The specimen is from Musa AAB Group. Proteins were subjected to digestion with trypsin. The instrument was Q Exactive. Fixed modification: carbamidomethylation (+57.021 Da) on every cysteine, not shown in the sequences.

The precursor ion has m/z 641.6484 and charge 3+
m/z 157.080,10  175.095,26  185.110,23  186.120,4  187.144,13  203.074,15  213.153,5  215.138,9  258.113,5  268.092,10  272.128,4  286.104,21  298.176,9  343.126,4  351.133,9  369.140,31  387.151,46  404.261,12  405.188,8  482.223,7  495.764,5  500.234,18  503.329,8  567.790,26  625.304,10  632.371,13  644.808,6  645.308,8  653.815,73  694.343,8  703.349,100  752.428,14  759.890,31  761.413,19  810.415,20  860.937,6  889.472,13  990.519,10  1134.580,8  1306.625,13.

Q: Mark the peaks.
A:
404.26 y3 +TKR
503.33 y4 +V
632.37 y5 +E
761.41 y6 +E
889.47 y7 +Q
990.52 y8 +T
495.76 y8++
1134.58 y10 +GS
567.79 y10++
625.30 y11++ +D
1306.63 y12 +G
653.82 y12++
703.35 y13++ +V
759.89 y14++ +I
810.42 y15++ +T
860.94 y16++ +T
644.81 y12-H2O++
694.34 y13-H2O++
286.10 b3-H2O
387.15 b4-H2O
500.23 b5-H2O
187.14 internal TI-CO
215.14 internal TI
645.31 y12-H2O++ isotope

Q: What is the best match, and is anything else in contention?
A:
- DSTTIVGDGSTQEEVTKR 99%

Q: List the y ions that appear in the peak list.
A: y3, y4, y5, y6, y7, y8, y10, y11, y12, y13, y14, y15 and y16.